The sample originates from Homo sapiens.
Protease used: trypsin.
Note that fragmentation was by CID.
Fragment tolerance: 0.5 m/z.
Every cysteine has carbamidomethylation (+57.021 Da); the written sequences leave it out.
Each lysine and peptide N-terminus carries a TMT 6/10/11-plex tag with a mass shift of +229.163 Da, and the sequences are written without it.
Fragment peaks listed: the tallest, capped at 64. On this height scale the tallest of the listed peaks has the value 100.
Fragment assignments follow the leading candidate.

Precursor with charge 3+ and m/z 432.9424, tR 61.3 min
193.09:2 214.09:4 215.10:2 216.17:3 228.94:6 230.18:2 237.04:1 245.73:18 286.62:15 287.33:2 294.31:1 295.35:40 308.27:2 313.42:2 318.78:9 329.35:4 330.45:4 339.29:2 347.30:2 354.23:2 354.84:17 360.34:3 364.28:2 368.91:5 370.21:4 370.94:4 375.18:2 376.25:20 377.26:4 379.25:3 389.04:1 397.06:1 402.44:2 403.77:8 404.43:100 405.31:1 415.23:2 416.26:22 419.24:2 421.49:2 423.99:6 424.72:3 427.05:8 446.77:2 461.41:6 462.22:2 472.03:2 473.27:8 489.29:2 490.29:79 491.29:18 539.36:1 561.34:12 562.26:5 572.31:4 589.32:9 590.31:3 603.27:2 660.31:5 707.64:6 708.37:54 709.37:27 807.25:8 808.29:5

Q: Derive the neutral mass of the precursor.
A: 1295.805 Da, i.e. (m/z − 1.00728) × 3.

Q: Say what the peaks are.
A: 245.73 = y2++, 295.35 = y3++, 354.84 = b4++, 376.25 = y1, 377.26 = y1 13C, 404.43 = b5++, 427.05 = parent-H2O+++, 473.27 = y2-NH3, 490.29 = y2, 491.29 = y2 13C, 561.34 = b3, 562.26 = b3 13C, 572.31 = y3-NH3, 589.32 = y3, 590.31 = y3 13C, 708.37 = b4, 709.37 = b4 13C

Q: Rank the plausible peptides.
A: AFLFVNK
Estimated probability: 0.85

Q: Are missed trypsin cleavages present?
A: It has none.

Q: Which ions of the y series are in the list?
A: y1, y2 and y3.

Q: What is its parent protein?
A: Spartin (SPART, Q8N0X7), residues 23 to 29.

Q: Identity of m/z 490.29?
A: The ion y2 gives the peak at m/z 490.29; it corresponds to the last 2 residues (NK), charge 1+.